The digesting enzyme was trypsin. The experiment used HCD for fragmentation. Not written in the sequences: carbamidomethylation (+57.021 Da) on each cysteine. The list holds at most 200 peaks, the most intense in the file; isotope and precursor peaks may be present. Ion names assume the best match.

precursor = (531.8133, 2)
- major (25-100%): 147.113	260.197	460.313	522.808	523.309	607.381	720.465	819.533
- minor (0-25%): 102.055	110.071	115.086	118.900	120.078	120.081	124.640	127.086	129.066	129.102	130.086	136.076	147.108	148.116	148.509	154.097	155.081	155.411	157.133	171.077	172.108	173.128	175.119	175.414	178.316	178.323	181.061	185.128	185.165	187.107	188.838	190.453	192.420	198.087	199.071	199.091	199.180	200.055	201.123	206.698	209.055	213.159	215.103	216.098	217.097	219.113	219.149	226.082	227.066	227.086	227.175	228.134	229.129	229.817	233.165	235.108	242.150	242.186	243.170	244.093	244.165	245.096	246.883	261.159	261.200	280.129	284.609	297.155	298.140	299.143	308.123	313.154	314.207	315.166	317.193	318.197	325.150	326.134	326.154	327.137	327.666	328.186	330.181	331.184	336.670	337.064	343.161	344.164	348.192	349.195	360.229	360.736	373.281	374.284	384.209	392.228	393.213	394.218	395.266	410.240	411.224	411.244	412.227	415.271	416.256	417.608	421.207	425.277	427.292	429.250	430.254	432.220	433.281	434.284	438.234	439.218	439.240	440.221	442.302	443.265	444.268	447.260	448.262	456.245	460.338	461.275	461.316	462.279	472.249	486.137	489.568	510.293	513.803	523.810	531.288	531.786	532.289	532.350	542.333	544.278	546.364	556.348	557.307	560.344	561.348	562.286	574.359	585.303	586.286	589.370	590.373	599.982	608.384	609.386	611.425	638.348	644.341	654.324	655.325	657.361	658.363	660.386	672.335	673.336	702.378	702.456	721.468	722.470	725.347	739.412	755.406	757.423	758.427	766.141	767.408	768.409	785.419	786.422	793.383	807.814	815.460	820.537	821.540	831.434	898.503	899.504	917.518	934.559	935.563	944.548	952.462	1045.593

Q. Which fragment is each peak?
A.
y5+ 607.381
parent-H2O++ 522.808
y6+ 720.465
y4+ 460.313
parent-H2O++ iso1 523.309
y7+ 819.533
y2+ 260.197
y1+ 147.113
y5+ iso1 608.384
b2+ 244.093
y6+ iso1 721.468
internal IFS-H2O 330.181
y8+ 934.559
b6-H2O+ 672.335
b7-H2O+ 785.419
b2-H2O+ 226.082
internal IFS 348.192
y1-H2O+ 129.102
b3+ 343.161
b4-NH3+ 439.218
b3-NH3+ 326.134
b2-NH3+ 227.066
b3-H2O+ 325.150
y1-NH3+ 130.086
y7+ iso1 820.537
y3+ 373.281
internal IFSL 461.275
b4-H2O+ 438.234
b5-H2O+ 585.303
internal VI-CO 185.165
Imm-F 120.081
b8-H2O+ 898.503
a2+ 216.098
y4+ iso1 461.316
y8+ iso1 935.563
y5-H2O+ 589.370
y2-H2O+ 242.186
y6++ 360.736
internal VI 213.159
b7-H2O+ iso1 786.422
parent-H2O++ iso2 523.810
internal IF-CO 233.165
internal IF 261.159
internal SL 201.123
b6-H2O+ iso1 673.336
internal DV-CO 187.107
b8-H2O+ iso1 899.504
internal SLL 314.207
y2+ iso1 261.200
b5-NH3+ 586.286
internal FS 235.108
internal IFS-H2O iso1 331.184
internal VIFS 447.260
y5+ iso2 609.386
a3+ 315.166
internal IFS iso1 349.195
b4-NH3+ iso1 440.221
internal DV 215.103
internal IFSL iso1 462.279
b4+ 456.245
internal LL 227.175
y3+ iso1 374.284
internal SL-CO 173.128
internal DVI 328.186
b4-H2O+ iso1 439.240
internal LL-CO 199.180
y6+ iso2 722.470
y1+ iso1 148.116
internal FS-H2O 217.097
b2+ iso1 245.096
b3+ iso1 344.164
y4-H2O+ 442.302
b3-H2O+ iso1 326.154
b3-NH3+ iso1 327.137
y5-H2O+ iso1 590.373
y6-H2O+ 702.456
y7+ iso2 821.540
internal VIFS iso1 448.262
internal VIF 360.229
b2-H2O+ iso1 227.086
y2-NH3+ 243.170

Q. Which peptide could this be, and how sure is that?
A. {"QDVIFSLLK": 0.99}